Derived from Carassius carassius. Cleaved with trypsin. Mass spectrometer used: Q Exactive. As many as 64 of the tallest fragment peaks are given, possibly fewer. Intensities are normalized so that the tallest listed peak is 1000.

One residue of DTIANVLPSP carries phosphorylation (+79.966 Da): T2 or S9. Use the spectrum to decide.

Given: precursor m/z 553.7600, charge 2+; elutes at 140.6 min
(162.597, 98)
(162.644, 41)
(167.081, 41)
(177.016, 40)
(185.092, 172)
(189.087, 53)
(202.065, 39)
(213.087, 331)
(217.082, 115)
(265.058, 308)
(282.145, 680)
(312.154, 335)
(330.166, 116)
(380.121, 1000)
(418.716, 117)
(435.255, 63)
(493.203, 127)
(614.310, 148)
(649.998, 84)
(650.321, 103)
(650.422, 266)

S9 is the site: DTIANVLPS[Phospho]P. The signal assigned to y3 at 380.121, y4 at 493.203 and b6 at 614.310 is compatible with S9 and not with T2.

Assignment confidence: 99%
Fragment matches: {"y3": 380.121, "y4": 493.203, "b2": 217.082, "b3": 330.166, "b6": 614.310, "y2-H3PO4": 185.092, "y2-H2O": 265.058, "y3-H3PO4": 282.145, "b3-H2O": 312.154, "a2": 189.087}